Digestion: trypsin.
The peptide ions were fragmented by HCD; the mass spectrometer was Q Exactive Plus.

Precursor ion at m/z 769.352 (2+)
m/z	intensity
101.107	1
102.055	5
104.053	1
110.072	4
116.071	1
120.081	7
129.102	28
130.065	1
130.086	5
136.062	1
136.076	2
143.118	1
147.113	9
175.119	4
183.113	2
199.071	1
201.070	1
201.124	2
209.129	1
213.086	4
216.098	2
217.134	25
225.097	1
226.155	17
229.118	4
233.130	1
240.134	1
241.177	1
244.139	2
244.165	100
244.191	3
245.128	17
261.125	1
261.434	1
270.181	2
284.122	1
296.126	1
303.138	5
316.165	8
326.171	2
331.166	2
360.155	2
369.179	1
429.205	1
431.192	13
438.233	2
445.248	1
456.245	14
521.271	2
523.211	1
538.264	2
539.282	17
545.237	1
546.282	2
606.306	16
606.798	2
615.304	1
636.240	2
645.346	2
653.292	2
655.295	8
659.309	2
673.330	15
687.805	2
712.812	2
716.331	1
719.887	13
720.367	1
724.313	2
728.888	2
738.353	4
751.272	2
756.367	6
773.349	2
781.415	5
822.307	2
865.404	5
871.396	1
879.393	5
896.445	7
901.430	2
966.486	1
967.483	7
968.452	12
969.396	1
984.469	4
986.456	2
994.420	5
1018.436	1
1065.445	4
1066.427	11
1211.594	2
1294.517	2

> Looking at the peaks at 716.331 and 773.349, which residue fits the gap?
The step is 57.018; glycine (G) has residue mass 57.021 and matches it.

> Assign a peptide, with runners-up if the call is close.
LDPFADGGKT[Phospho]PDPK [0.99]

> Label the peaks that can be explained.
y2 at 244.165, y1-H2O at 129.102, internal PF-CO at 217.134, y5-H3PO4 at 539.282, internal PF at 245.128, y2-H2O at 226.155, y12-H3PO4^2+ at 606.306, y4 at 456.245, y8-H2O^2+ at 431.192, y1 at 147.113, internal PFA at 316.165, y12^2+ at 655.295, y10-H3PO4 at 967.483, Imm-F at 120.081, y9-H3PO4 at 896.445, y8 at 879.393, y8-H3PO4 at 781.415, y1-NH3 at 130.086, y9 at 994.420, b2 at 229.118, b10-H3PO4 at 984.469, internal DP at 213.086, y10 at 1065.445, b3 at 326.171, internal DPF at 360.155, y4-H2O at 438.233, b12 at 1294.517, b9 at 901.430, b6 at 659.309, a2 at 201.124, y13^2+ at 712.812, b8 at 773.349, y12-H3PO4 at 1211.594, b7 at 716.331, parent-H3PO4^2+ at 720.367, internal PFADGG at 545.237, Imm-K at 101.107

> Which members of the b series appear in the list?
b2, b3, b6, b7, b8, b9 and b12.